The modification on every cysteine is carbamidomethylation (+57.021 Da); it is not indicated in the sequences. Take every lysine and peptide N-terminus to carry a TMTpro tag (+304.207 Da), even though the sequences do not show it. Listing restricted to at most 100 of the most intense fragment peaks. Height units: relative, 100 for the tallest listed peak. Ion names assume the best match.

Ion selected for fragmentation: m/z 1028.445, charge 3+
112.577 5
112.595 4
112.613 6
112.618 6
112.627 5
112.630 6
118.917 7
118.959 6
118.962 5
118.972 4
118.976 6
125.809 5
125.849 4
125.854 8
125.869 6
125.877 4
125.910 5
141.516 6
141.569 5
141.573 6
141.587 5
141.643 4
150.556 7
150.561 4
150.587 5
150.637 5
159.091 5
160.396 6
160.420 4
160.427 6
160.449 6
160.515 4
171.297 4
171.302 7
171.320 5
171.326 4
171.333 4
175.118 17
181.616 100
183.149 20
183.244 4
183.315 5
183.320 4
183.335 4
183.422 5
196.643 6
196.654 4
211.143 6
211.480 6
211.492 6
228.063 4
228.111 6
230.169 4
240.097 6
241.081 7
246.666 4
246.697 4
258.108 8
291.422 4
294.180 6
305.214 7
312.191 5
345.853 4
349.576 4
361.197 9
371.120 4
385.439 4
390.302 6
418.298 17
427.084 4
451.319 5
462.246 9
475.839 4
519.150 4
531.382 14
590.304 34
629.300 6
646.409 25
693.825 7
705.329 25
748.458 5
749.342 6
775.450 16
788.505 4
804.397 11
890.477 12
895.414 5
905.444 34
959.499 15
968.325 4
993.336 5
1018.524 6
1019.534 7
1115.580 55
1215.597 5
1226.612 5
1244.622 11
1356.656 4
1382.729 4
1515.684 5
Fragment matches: 175.12 y1 +R, 361.20 y2 +W, 462.25 y3 +T, 590.30 y4 +Q, 705.33 y5 +D, 804.40 y6 +V, 905.44 y7 +T, 1018.52 y8 +I, 1115.58 y9 +P, 1244.62 y10 +E, 418.30 b1 +I, 531.38 b2 +L, 646.41 b3 +D, 775.45 b4 +E, 890.48 b5 +D, 1226.61 y10-H2O, 959.50 b6-H3PO4, 390.30 a1, 294.18 internal PIT-H2O, 312.19 internal PIT, 159.09 immonium W, 305.21 whole tag, 1019.53 y8 iso1
Proposed peptide: ILDEDS[Phospho]WS[Phospho]DGEQEPITVDQTWR
Est. probability: 0.99
Modified residues: phosphorylation on S6 and phosphorylation on S8
Intensity explained: 42%
Cleavages seen: 15 of 21
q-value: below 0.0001
Protein: KAT8 regulatory NSL complex subunit 2 (KANSL2, Q9H9L4)
Residues: 142-163
Organism: Homo sapiens
Residues whose order the peaks leave open: S6-Q12

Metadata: The sample was obtained from Homo sapiens. Conditions of this sample: strain: RPE1; material: cells; tmt mix: wild type and Cdh1 mutant, barasertib and untreated. Cleaved with trypsin. The mass spectrometer used was Orbitrap Eclipse, with HCD as the fragmentation method.